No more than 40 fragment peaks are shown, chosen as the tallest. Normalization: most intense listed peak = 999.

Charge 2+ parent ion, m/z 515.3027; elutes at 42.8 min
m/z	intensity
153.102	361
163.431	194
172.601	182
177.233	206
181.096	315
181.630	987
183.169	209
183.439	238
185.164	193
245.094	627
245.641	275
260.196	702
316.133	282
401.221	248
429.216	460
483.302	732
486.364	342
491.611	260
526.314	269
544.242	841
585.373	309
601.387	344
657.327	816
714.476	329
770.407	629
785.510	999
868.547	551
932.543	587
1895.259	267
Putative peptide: PM[Oxidation]AIDIILK, probability 0.99
Mods: oxidation on M2; Calculated mass: 1028.5940 Da; Protein's organism: Saccharomyces cerevisiae; Precursor neutral mass: 1028.591 Da
Fragment annotation:
181.096	b2-64
245.094	b2
260.196	y2
316.133	b3
401.221	a4
429.216	b4
483.302	p-64^2+
486.364	y4
544.242	b5
601.387	y5
657.327	b6
714.476	y6
770.407	b7
785.510	y7
868.547	y8-64
932.543	y8

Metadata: Biological source: Saccharomyces cerevisiae. Sample details: strain: BY4741; material: isolated vacuoles; genotype: vps35 deletion; time: stationary phase. Digestion: trypsin. Recorded with HCD fragmentation (instrument: Orbitrap Eclipse).